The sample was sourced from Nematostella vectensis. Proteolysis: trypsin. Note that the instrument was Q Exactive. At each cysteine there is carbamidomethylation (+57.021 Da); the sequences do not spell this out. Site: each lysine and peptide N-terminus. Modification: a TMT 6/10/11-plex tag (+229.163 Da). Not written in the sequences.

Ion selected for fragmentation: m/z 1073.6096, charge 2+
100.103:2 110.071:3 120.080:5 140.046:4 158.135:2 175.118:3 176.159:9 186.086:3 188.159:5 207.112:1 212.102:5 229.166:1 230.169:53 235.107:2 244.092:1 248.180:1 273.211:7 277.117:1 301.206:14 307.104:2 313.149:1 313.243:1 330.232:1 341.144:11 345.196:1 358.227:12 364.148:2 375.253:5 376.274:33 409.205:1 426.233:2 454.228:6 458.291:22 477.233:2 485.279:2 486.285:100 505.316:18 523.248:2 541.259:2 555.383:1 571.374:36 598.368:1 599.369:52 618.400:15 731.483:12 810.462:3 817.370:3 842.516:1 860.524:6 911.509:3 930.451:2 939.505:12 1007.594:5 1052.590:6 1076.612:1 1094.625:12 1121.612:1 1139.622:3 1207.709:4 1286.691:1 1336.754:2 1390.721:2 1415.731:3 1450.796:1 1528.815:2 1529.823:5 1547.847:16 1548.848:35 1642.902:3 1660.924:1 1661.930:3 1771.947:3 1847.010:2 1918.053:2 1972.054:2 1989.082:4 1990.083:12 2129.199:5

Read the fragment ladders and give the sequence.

In neutral form, the 2+ precursor at m/z 1073.6096 has a mass of 2145.205 Da.

Start at 19.018 (water plus a proton) and follow the y series from the C-terminus:
y1 376.274: +357.256 = K(+229.16)
y2 505.316: +129.042 = E
y3 618.400: +113.084 = L/I
y4 731.483: +113.083 = L/I
y5 860.524: +129.041 = E
y6 1007.594: +147.070 = F
y7 1094.625: +87.031 = S
y8 1207.709: +113.084 = L/I
y9 1336.754: +129.045 = E
y10 1450.796: +114.042 = N
y11 1547.847: +97.051 = P
y12 1660.924: +113.077 = L/I
From the end of the y ladder to the whole peptide (MH+): 485.29 = a mass that would fit Q + Q, after taking off the terminal +229.16

The b ions, taken from the N-terminus, build up from a proton (1.007):
b1 301.206: +300.199 = A with the terminal +229.16
b2 358.227: +57.021 = G
b3 486.285: +128.058 = Q
b4 599.369: +113.084 = L/I
b6 810.462: +211.093 = perhaps N + P (order unknown)
b7 939.505: +129.043 = E
b8 1052.590: +113.085 = L/I
b9 1139.622: +87.032 = S
b10 1286.691: +147.069 = F
b11 1415.731: +129.040 = E
b12 1528.815: +113.084 = L/I
From the last b ion to the whole peptide (MH+ - H2O): 599.39 = residues left unassigned

The match is the peptide AGQIPNEISFELLEK. Its calculated mass is 2145.209 Da. The ladders do not distinguish L from I.

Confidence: 99%
Fragment assignments: 120.080 immonium F, 186.086 internal GQ, 207.112 internal SF-CO, 212.102 internal PN, 230.169 tag ion, 235.107 internal SF, 244.092 internal NE, 273.211 a(1), 277.117 internal FE, 301.206 b(1), 330.232 a(2), 341.144 internal PNE, 358.227 b(2), 364.148 internal SFE, 376.274 y(1), 454.228 internal IPNE, 458.291 a(3), 477.233 internal EISF, 486.285 b(3), 505.316 y(2), 541.259 internal PNEIS, 571.374 a(4), 599.369 b(4), 618.400 y(3), 731.483 y(4), 810.462 b(6), 842.516 y(5)-H2O, 860.524 y(5), 911.509 a(7), 939.505 b(7), 1007.594 y(6), 1052.590 b(8), 1076.612 y(7)-H2O, 1094.625 y(7), 1121.612 b(9)-H2O, 1139.622 b(9), 1207.709 y(8), 1286.691 b(10), 1336.754 y(9), 1415.731 b(11), 1450.796 y(10), 1528.815 b(12), 1529.823 y(11)-H2O, 1547.847 y(11), 1660.924 y(12), 1771.947 y(13)-NH3